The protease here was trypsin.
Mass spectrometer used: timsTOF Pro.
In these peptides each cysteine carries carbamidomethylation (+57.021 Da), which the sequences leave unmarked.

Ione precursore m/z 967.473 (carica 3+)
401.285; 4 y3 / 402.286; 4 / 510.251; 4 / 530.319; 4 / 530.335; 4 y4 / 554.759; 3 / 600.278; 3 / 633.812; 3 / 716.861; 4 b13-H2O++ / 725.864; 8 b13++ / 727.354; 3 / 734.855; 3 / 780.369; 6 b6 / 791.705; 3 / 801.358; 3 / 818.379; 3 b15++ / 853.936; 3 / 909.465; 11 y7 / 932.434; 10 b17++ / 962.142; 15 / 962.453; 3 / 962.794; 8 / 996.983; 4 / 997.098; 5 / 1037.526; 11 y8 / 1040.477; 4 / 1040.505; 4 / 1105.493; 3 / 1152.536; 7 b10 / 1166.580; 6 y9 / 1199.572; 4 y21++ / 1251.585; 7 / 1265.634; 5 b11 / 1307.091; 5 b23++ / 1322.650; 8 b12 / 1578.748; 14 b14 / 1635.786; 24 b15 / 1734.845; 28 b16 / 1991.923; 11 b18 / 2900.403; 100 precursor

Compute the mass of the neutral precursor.
The m/z less the proton mass (1.00728), all multiplied by 3, is 2899.397 Da.

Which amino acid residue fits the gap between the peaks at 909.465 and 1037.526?
Taking the difference yields 128.061, in agreement with glutamine (Q), residue mass 128.059.

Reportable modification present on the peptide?
Modifications to report: none.

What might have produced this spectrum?
  KNPYYNSGDLIGQQGVEQSYEEILR (secure, 99%)

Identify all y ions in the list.
y3, y4, y7, y8, y9 and y21.